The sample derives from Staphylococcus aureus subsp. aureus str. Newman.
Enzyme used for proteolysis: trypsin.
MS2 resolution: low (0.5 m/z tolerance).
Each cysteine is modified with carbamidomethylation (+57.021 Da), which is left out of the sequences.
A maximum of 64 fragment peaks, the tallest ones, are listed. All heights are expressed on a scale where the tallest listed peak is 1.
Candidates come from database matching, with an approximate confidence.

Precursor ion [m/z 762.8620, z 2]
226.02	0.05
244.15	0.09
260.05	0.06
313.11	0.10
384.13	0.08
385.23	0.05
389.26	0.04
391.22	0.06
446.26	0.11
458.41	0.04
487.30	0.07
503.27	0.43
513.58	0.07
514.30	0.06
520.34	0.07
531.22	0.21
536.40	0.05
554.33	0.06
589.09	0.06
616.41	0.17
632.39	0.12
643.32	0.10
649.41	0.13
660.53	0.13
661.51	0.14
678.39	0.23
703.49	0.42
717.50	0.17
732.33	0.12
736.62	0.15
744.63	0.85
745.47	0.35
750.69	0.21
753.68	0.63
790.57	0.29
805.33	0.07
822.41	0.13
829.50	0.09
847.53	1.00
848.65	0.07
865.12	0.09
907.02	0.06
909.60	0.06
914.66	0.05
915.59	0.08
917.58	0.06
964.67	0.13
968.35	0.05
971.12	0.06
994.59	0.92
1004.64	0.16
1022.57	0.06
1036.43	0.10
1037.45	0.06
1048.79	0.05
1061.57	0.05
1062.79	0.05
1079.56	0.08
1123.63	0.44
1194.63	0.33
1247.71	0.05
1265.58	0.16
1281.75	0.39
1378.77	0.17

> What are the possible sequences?
#1 NESAEFGSSIGGEIK [99%]

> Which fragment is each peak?
389.26: y3, 446.26: y4, 503.27: y5, 616.41: y6, 703.49: y7, 790.57: y8, 847.53: y9, 994.59: y10, 1123.63: y11, 1194.63: y12, 1281.75: y13, 244.15: b2, 531.22: b5, 678.39: b6, 822.41: b8, 909.60: b9, 1022.57: b10, 1079.56: b11, 1265.58: b13, 1378.77: b14, 829.50: y9-H2O, 632.39: y13-H2O^2+, 226.02: b2-H2O, 313.11: b3-H2O, 384.13: b4-H2O, 514.30: b5-NH3, 805.33: b8-NH3, 1004.64: b10-H2O, 1061.57: b11-H2O, 1247.71: b13-H2O, 753.68: prec-H2O^2+, 848.65: y9 13C

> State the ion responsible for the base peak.
m/z 847.53 is assigned as y9, that is, the last 9 residues (GSSIGGEIK), charge 1+.

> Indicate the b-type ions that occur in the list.
b2, b5, b6, b8, b9, b10, b11, b13 and b14.

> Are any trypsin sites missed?
Count: 0.